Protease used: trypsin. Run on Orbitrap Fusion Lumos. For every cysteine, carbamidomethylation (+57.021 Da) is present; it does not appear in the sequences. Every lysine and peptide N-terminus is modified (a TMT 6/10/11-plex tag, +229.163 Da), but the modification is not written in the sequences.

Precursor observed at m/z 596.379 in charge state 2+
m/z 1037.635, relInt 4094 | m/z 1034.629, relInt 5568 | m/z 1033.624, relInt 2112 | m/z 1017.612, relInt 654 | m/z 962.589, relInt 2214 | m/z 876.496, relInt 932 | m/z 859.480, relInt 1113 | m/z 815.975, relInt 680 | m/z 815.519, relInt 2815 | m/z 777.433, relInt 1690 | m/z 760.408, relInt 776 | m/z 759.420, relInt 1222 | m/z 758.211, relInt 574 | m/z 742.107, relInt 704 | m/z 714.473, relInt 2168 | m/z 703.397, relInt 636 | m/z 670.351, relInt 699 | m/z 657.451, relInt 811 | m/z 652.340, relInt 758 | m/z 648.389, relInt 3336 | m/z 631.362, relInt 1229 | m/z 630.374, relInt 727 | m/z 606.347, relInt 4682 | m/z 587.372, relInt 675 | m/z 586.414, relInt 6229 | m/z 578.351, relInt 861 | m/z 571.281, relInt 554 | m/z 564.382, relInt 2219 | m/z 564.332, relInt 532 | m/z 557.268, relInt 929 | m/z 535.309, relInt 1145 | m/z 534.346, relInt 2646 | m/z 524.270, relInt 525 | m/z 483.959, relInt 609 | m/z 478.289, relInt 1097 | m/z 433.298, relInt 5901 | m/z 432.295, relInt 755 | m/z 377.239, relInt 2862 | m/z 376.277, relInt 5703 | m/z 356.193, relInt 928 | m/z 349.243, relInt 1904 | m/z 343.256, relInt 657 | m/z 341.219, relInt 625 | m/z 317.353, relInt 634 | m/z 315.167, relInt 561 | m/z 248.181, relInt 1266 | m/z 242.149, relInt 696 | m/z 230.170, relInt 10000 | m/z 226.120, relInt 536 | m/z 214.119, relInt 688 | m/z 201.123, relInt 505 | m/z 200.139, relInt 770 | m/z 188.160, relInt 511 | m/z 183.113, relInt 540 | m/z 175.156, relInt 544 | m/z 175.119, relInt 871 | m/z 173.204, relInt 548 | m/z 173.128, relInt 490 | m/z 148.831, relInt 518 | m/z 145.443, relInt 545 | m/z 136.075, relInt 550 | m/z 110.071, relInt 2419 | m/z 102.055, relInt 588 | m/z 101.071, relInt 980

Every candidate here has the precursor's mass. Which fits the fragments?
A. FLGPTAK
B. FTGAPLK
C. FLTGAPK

FTGAPLK (B).

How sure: confident
Labelled peaks:
mz,ion
376.28,y1
586.41,y3
657.45,y4
714.47,y5
815.52,y6
377.24,b1
478.29,b2
535.31,b3
606.35,b4
703.40,b5
349.24,a1
578.35,a4
587.37,parent-H2O++
226.12,int GAP
230.17,whole tag